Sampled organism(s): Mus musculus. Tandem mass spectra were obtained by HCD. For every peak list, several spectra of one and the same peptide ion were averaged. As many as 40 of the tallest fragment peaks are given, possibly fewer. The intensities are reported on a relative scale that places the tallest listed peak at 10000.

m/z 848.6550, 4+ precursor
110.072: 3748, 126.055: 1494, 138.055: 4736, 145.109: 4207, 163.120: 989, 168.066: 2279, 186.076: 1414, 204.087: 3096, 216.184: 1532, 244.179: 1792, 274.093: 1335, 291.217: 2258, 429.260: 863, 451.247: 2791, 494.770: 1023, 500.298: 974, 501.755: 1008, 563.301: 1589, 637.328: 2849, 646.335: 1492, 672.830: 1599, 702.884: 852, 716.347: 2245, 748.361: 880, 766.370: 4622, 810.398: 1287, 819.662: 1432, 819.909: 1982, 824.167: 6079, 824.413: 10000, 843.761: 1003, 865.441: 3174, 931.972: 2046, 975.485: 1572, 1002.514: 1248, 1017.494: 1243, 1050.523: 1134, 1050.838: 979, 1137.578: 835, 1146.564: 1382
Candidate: (+144.10)-VAGGASASSRHPS(+79.97)IETLDSPTGSHVEWC(+57.02)K(+144.10)
Conf.: medium, 80%
Also possible: (+144.10)-VAGGAS(+79.97)ASSRHPSIETLDSPTGSHVEWC(+57.02)K(+144.10) (very low, 10%)
Localization is not certain.
Protein match: Phosphatidylinositol-3-phosphate phosphatase MTMR1 (Mtmr1, Q9Z2C4)
Position in protein: 35-63
Organism: Mus musculus
Ion assignments (best match):
y1 291.217
y2 451.247
y3 637.328
y4 766.370
y5 865.441
y6^2 501.755
y8 1146.564
y10^2 672.830
y11^2 716.347
b1 244.179
b4 429.260
b5 500.298
b10^2 494.770
b11^2 563.301
y4-H2O 748.361
b13-H3PO4^2 646.335
b14-H3PO4^2 702.884
a1 216.184
precursor-H3PO4^4 824.167
imm H 110.072
intact tag 145.109
precursor-H3PO4^4+i 824.413